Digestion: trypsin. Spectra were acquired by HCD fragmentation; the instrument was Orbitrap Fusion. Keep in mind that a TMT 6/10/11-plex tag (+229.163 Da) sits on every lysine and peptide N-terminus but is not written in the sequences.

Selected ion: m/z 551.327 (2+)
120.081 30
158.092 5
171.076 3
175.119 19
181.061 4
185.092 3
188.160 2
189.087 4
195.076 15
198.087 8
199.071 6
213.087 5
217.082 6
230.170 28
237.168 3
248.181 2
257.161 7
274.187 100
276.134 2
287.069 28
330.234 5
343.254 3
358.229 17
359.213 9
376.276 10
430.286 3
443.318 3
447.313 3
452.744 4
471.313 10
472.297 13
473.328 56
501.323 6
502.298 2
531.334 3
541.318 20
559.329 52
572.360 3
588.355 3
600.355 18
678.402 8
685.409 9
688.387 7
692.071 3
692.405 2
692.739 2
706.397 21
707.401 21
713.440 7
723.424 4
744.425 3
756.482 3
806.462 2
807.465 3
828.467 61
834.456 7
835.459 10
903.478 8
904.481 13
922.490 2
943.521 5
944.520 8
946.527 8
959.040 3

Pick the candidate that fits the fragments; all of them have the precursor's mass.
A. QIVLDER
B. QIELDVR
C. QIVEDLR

B (QIELDVR). Counting the matched b and y ions gives 4 for A, 9 for B and 4 for C.

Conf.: near certain
Annotated peaks: 175.119 is y1 | 274.187 is y2 | 502.298 is y4 | 744.425 is y6 | 358.229 is b1 | 471.313 is b2 | 600.355 is b3 | 713.440 is b4 | 828.467 is b5 | 158.092 is y1-NH3 | 257.161 is y2-NH3 | 330.234 is a1 | 443.318 is a2 | 572.360 is a3 | 230.170 is intact tag